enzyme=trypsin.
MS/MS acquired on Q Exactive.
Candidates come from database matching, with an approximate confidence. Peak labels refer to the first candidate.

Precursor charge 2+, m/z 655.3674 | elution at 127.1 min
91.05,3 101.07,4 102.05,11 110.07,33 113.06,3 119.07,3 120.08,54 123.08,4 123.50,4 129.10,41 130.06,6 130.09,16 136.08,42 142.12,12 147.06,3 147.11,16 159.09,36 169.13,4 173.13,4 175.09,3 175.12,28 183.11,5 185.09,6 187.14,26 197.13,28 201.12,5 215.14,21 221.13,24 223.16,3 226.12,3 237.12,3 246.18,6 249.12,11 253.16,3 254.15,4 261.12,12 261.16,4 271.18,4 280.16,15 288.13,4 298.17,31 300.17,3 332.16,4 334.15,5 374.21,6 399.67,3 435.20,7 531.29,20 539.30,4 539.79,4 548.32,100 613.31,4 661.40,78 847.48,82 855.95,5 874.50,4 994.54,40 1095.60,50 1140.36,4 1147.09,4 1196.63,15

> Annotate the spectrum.
y1 at 175.12 | y4 at 548.32 | y5 at 661.40 | y6 at 847.48 | y7 at 994.54 | y8 at 1095.60 | b2 at 215.14 | y2-NH3 at 271.18 | y4-NH3 at 531.29 | y8-H2O 2+ at 539.30 | y8-NH3 2+ at 539.79 | b2-H2O at 197.13 | b3-H2O at 298.17 | a2 at 187.14 | internal TF-CO at 221.13 | internal TF at 249.12 | internal PY at 261.12 | internal WL at 300.17 | internal FW at 334.15 | internal TFW at 435.20 | imm. F at 120.08 | imm. Y at 136.08 | imm. W at 159.09

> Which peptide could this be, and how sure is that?
* ITTFWLPYIR - firm, 99%

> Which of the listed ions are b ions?
b2.

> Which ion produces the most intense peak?
For m/z 548.32, the assignment is y4: the last 4 residues (PYIR), charge 1+.

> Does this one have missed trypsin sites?
Zero missed sites.